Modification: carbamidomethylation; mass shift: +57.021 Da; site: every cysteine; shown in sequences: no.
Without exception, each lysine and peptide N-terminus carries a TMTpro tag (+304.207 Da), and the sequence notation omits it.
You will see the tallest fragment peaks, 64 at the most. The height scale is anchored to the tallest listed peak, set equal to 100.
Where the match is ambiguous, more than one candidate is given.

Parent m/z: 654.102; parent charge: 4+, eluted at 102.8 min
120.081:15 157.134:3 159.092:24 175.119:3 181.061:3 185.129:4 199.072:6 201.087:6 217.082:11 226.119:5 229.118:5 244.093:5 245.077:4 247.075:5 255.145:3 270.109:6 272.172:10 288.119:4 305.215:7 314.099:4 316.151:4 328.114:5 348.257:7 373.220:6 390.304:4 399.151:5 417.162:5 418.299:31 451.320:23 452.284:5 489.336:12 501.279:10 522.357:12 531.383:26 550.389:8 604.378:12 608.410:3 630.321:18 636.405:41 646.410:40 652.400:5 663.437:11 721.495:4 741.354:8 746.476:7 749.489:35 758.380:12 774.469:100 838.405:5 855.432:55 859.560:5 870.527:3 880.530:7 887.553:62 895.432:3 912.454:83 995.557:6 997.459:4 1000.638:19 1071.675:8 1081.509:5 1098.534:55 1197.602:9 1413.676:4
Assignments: internal-LA-28 = 157.134; Imm-W = 159.092; y1 = 175.119; internal-LA = 185.129; internal-ES-18 = 199.072; internal-AE = 201.087; internal-ES = 217.082; internal-PQ = 226.119; internal-LD = 229.118; internal-DQ = 244.093; y2-17 = 255.145; internal-AES-18 = 270.109; y2 = 272.172; internal-AES = 288.119; intact tag = 305.215; internal-SEV = 316.151; y3 = 373.220; a1 = 390.304; internal-AESE = 417.162; b1 = 418.299; y4 = 501.279; b2 = 531.383; y5 = 630.321; b3 = 646.410; y6-17 = 741.354; a4 = 746.476; y6 = 758.380; b4 = 774.469; y7-17 = 838.405; y7 = 855.432; a5 = 859.560; b5-17 = 870.527; b5 = 887.553; y8-17 = 895.432; y8 = 912.454; b6 = 1000.638; b7 = 1071.675; y9-17 = 1081.509; y9 = 1098.534; y10 = 1197.602; y12 = 1413.676
ID: LLDQLLAESEVWGPQEQTPR
Posterior probability: 0.99
Modified residues: only the fixed ones; Monoisotopic mass: 2612.3771 Da; Share of listed intensity explained: 74%; Bond coverage: 18 of 19; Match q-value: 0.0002; Protein: RCG62287 (Cys1, A6HAY0); Species: Rattus norvegicus; Residues the ladder does not order: S9-E10

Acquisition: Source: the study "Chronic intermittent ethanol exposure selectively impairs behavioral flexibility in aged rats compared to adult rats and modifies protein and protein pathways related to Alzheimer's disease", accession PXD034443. This sample is of Rattus norvegicus origin. Sample conditions: material: hippocampus; time: aged (70 weeks old at start); tmt mix: ethanol gavage and water gavage rats; fraction: 4. For digestion, trypsin was used. The instrument used was Q Exactive HF.